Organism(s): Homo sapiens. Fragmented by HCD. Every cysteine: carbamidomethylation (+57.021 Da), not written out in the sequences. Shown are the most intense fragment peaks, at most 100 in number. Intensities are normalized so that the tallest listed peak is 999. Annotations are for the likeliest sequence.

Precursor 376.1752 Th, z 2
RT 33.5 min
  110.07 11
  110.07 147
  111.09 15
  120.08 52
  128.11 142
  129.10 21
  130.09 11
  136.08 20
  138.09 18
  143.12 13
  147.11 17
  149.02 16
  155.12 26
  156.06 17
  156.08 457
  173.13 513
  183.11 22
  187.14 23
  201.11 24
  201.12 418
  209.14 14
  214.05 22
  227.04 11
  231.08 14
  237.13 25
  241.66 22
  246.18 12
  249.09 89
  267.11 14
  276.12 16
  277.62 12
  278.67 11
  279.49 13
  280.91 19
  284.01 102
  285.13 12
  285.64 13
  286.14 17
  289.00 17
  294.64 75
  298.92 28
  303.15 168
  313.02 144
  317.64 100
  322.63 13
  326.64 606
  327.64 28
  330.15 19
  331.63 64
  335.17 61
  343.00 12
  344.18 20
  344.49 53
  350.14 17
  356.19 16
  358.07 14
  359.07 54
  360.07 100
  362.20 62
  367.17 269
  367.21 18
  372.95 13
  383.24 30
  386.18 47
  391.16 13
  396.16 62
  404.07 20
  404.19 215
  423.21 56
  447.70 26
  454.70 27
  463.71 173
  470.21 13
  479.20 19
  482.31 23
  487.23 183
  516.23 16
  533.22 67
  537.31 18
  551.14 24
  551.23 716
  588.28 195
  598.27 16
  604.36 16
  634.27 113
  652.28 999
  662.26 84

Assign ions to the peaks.
y1 = 156.08; y2 = 303.15; y3 = 404.19; y4 = 551.23; y4++ = 276.12; y5 = 652.28; y5++ = 326.64; b2 = 201.12; y2-H2O = 285.13; y3-H2O = 386.18; y4-CH4SO = 487.23; y4-H2O = 533.22; y4-H2O++ = 267.11; y5-CH4SO = 588.28; y5-H2O = 634.27; y5-CH4SO++ = 294.64; y5-H2O++ = 317.64; b2-H2O = 183.11; b3-H2O = 330.15; a2 = 173.13; prec-CH4SO++ = 344.18; prec-H2O++ = 367.17; int(TM(+15.99)-H2O) = 231.08; int(TM(+15.99)) = 249.09; int(TM(+15.99)T) = 350.14; int(M(+15.99)TF) = 396.16; immonium H = 110.07; immonium F = 120.08

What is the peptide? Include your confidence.
VTM(+15.99)TFH - 0.99

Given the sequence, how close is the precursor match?
Theoretical m/z 376.1758; mass error -1.6 ppm.

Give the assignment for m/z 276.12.
The ion observed at m/z 276.12 is y4++. It represents the last 4 residues (MTFH), charge 2+.